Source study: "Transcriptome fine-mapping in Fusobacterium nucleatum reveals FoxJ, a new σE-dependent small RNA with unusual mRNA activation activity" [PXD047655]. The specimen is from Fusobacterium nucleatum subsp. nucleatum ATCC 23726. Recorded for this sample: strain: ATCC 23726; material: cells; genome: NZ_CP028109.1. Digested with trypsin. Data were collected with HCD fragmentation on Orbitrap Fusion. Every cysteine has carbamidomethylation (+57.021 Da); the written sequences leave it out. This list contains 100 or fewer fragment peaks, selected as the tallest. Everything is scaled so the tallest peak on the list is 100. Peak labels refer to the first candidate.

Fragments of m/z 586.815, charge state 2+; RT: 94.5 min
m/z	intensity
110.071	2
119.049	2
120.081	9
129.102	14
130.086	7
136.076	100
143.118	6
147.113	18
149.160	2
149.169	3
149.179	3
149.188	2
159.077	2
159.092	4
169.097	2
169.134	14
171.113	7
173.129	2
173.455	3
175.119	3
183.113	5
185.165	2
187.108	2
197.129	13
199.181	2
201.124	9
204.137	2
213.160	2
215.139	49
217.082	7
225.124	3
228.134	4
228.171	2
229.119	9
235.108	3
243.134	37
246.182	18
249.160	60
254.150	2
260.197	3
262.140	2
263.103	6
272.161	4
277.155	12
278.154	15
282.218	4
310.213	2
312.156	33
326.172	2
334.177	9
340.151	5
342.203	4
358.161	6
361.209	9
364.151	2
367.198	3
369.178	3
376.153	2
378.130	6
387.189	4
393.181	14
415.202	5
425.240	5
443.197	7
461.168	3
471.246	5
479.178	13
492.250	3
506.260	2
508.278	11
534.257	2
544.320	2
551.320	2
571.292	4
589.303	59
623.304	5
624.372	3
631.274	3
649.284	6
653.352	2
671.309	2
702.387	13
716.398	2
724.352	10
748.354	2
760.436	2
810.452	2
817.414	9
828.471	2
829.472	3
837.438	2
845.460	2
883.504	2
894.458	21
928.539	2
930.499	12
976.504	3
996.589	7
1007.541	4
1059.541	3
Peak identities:
147.113  y1
278.154  y2
393.181  y3
492.250  y4
589.303  y5
702.387  y6
817.414  y7
930.499  y8
1059.541  y9
243.134  b2
471.246  b4
129.102  y1-H2O
130.086  y1-NH3
376.153  y3-NH3
571.292  y5-H2O
225.124  b2-H2O
215.139  a2
310.213  IPV internal
312.156  PVD internal
326.172  DIP internal
340.151  EID-H2O internal
342.203  IDI internal
358.161  EID internal
425.240  DIPV internal
443.197  PVDM internal
Possible peptides:
  IEIDIPVDMK	0.99
Modified residues: none | Theoretical neutral mass: 1171.6159 Da | Bond coverage: 9 of 9 | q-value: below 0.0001 | Source protein: Pseudouridine synthase (rluD, D5RAQ9) | Taxon: Fusobacterium nucleatum | Observed mass: 1171.615 Da